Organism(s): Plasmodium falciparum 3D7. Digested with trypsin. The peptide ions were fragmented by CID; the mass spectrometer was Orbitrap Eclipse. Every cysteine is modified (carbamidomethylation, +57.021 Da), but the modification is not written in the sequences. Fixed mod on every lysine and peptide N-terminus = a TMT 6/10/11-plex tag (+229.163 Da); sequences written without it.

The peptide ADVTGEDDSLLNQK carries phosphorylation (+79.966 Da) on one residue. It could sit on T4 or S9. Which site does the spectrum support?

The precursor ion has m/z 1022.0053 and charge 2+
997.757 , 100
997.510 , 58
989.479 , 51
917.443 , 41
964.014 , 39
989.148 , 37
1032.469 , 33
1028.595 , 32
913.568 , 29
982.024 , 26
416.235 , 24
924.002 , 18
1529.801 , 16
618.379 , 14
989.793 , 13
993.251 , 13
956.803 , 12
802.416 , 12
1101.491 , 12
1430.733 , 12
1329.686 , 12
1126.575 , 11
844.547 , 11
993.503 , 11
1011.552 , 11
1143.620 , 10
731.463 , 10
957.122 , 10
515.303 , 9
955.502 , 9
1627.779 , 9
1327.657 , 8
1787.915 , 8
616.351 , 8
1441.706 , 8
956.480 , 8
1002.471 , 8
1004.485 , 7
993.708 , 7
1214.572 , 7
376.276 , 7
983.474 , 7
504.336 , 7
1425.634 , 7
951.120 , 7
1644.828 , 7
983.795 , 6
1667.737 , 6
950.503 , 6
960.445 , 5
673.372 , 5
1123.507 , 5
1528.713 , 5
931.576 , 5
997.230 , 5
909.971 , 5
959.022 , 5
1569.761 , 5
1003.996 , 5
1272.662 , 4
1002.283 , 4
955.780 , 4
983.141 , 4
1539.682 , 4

Localized to S9: ADVTGEDDS[Phospho]LLNQK. It is S9, and not T4, that fits b6 at 802.416, b7 at 917.443 and b8 at 1032.469.

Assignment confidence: confident, 99%
What each peak is: b7 = 917.44 | b8 = 1032.47 | y7-H3PO4 = 1028.60 | y6-H3PO4 = 913.57 | b2 = 416.24 | y12-H3PO4 = 1529.80 | y3 = 618.38 | b6 = 802.42 | b9-H3PO4 = 1101.49 | y11-H3PO4 = 1430.73 | y10-H3PO4 = 1329.69 | y7 = 1126.58 | y5 = 844.55 | y6 = 1011.55 | y8-H3PO4 = 1143.62 | y4 = 731.46 | b3 = 515.30 | y12 = 1627.78 | b11-H3PO4 = 1327.66 | b4 = 616.35 | b12-H3PO4 = 1441.71 | b10-H3PO4 = 1214.57 | y1 = 376.28 | y2 = 504.34 | b11 = 1425.63 | y13-H3PO4 = 1644.83 | b13 = 1667.74 | b5 = 673.37 | y11 = 1528.71 | b13-H3PO4 = 1569.76 | y9-H3PO4 = 1272.66 | b12 = 1539.68